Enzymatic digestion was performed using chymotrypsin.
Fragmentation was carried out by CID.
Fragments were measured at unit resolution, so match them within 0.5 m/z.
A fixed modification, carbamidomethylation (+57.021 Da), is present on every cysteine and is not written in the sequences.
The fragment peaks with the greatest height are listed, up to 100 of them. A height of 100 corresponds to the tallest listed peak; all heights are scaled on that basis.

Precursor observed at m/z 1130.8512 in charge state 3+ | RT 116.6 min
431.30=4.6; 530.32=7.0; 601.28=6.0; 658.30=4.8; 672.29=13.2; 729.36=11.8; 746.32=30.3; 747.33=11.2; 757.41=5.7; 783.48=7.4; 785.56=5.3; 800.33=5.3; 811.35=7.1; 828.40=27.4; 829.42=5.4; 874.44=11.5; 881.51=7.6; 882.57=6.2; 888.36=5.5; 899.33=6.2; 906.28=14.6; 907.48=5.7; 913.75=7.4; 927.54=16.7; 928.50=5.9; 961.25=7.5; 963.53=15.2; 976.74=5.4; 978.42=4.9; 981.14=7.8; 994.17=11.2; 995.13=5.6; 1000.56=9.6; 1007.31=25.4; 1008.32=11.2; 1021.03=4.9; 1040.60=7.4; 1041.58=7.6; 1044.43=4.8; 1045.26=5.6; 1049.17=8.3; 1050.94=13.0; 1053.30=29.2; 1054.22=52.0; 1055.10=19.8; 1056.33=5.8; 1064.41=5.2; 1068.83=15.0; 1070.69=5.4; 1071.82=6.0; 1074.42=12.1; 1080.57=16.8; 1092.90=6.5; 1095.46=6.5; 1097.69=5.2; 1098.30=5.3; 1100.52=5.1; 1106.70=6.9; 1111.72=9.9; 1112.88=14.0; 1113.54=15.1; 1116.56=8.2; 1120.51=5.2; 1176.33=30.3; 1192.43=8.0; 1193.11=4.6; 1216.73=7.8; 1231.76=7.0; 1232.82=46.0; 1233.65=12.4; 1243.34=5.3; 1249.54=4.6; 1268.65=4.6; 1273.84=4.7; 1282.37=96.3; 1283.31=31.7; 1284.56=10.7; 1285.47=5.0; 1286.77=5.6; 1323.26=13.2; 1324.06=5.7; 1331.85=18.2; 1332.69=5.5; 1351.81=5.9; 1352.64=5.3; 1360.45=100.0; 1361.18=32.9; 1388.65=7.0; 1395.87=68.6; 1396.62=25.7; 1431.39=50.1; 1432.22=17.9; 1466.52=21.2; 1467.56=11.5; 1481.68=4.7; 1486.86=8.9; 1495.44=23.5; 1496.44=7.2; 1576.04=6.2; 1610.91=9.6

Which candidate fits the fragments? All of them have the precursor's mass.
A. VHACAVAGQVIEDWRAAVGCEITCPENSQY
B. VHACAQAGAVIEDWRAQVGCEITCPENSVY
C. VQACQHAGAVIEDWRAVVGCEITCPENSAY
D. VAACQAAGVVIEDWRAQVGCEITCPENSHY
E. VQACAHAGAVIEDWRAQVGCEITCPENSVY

The answer is D, VAACQAAGVVIEDWRAQVGCEITCPENSHY. Matched b and y ions by option: 6 for A, 1 for B, 5 for C, 33 for D and 4 for E.

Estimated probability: 99%
Peak identities: 530.32 [b5], 601.28 [b6], 672.29 [b7], 729.36 [b8], 746.32 [y6], 747.33 [y6 M+1], 811.35 [b9-17], 828.40 [b9], 829.42 [b9 M+1], 906.28 [y7], 927.54 [b10], 928.50 [b10 M+1], 1007.31 [y8], 1008.32 [y8 M+1], 1040.60 [b11], 1054.22 [y17^2], 1074.42 [y28^3], 1111.72 [y18^2], 1120.51 [y9], 1176.33 [y19^2], 1232.82 [y20^2], 1249.54 [y10], 1282.37 [y21^2], 1284.56 [b13], 1285.47 [b13 M+1], 1323.26 [b24^2], 1331.85 [y22^2], 1360.45 [y23^2], 1395.87 [y24^2], 1431.39 [y25^2], 1466.52 [y12], 1467.56 [y12 M+1], 1495.44 [y26^2], 1610.91 [y28^2]